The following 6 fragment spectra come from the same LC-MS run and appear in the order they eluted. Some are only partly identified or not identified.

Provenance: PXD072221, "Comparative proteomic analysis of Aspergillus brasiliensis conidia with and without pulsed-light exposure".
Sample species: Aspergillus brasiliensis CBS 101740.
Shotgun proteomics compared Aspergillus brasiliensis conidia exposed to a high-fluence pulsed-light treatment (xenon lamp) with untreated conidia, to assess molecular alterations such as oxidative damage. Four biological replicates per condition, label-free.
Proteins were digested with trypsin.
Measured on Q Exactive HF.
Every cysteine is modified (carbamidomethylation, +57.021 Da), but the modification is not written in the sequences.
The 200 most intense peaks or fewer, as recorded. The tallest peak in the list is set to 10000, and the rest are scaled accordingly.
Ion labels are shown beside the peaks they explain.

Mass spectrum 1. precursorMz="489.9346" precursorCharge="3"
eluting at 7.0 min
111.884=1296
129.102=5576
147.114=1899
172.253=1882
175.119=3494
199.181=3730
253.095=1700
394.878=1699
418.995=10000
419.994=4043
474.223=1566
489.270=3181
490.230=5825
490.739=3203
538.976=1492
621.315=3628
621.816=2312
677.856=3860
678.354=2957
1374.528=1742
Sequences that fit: none found

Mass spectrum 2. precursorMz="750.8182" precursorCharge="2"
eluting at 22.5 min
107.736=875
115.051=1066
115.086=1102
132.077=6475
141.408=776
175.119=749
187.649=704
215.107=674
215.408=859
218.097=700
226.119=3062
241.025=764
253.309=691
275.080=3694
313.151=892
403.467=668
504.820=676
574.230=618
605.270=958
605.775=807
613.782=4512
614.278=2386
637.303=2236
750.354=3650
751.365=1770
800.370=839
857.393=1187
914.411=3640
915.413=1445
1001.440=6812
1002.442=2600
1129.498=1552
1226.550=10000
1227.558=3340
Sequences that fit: not identified

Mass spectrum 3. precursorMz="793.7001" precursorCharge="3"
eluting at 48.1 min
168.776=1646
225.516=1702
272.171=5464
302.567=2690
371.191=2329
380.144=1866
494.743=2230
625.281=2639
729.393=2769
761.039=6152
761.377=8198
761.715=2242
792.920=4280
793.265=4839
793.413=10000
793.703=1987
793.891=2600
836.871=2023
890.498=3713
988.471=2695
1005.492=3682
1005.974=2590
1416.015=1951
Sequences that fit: no peptide assigned

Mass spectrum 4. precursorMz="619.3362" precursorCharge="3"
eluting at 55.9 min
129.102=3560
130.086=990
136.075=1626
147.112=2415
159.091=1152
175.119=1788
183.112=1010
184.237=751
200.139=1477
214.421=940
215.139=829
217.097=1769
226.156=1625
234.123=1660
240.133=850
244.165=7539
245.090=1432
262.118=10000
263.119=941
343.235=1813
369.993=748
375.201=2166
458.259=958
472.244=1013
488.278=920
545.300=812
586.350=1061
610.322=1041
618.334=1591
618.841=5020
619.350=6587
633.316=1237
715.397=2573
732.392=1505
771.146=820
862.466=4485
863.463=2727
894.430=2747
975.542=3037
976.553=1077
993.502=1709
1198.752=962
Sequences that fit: no reliable match

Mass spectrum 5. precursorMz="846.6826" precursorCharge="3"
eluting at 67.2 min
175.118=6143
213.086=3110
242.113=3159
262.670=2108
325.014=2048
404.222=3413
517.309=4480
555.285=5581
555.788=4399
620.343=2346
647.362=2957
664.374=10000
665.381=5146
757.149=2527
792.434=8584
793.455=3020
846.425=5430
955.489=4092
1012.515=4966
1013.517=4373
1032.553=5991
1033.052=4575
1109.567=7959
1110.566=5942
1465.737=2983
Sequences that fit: unassigned

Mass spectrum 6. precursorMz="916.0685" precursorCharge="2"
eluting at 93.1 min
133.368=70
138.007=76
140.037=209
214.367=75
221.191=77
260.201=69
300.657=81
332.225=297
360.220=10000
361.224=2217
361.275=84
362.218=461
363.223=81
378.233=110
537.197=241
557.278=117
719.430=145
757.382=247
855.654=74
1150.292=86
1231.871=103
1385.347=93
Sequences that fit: unassigned